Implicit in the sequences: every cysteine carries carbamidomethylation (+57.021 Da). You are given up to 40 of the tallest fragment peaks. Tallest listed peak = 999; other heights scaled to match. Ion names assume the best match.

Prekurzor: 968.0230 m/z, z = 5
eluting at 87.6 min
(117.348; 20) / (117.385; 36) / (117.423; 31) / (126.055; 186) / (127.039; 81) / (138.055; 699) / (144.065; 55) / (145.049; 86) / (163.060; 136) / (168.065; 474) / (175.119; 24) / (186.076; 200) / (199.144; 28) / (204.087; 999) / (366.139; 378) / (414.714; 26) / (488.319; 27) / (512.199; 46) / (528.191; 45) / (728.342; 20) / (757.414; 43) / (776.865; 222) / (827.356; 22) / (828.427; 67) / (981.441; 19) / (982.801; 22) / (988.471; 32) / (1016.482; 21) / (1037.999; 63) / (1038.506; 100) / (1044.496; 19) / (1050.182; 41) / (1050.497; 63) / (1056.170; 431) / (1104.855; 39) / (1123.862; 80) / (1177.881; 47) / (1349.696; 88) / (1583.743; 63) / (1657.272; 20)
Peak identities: none
Interpretation: not identified
Observed mass: 4835.079 Da

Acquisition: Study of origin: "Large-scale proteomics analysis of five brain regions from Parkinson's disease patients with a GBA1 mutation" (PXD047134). Source organism: Homo sapiens. Experimental condition: material: brain tissue; clinical group: idiopathic Parkinson's disease. The peptides come from proteins digested with trypsin. The measurements used Q Exactive HF as the mass spectrometer and HCD for fragmentation.